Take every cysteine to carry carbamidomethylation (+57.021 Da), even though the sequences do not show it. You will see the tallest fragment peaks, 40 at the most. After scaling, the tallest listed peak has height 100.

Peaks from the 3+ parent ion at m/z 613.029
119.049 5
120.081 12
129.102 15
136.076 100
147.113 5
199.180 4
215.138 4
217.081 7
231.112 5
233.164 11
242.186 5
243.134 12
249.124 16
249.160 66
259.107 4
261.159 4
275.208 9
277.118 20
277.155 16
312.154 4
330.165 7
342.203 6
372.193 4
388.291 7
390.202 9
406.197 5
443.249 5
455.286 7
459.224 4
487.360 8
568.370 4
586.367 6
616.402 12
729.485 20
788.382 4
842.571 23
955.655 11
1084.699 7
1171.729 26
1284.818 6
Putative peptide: YLEFISEIIIEVLKK, probability 99%
Modified residues: none; Theoretical neutral mass: 1836.0648 Da; Matched intensity: 95%; Backbone bonds with an ion: 13 of 14; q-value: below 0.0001; Protein match: Myoglobin (Mb, P04247); Residues: 104-118; Organism: Mus musculus; Order taken from the database: Y1-L2
Interpreted peaks: {"120.081": "F immonium", "129.102": "y1-H2O+", "136.076": "Y immonium", "147.113": "y1+", "215.138": "internal LE-CO", "217.081": "internal SE", "233.164": "internal FI-CO", "242.186": "internal LK", "243.134": "internal LE", "249.124": "internal EF-CO", "249.160": "a2+", "259.107": "internal EF-H2O", "261.159": "internal FI", "275.208": "y2+", "277.118": "internal EF", "277.155": "b2+", "312.154": "internal ISE-H2O", "330.165": "internal ISE", "342.203": "internal IEV", "372.193": "internal LEF-H2O", "388.291": "y3+", "390.202": "internal LEF", "406.197": "b3+", "443.249": "internal ISEI", "455.286": "internal IIEV", "487.360": "y4+", "586.367": "y10++", "616.402": "y5+", "729.485": "y6+", "842.571": "y7+", "955.655": "y8+", "1084.699": "y9+", "1171.729": "y10+", "1284.818": "y11+"}

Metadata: organism=Mus musculus. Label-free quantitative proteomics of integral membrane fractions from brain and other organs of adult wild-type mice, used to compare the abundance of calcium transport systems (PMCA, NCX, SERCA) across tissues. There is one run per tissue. Enzyme used for proteolysis: trypsin.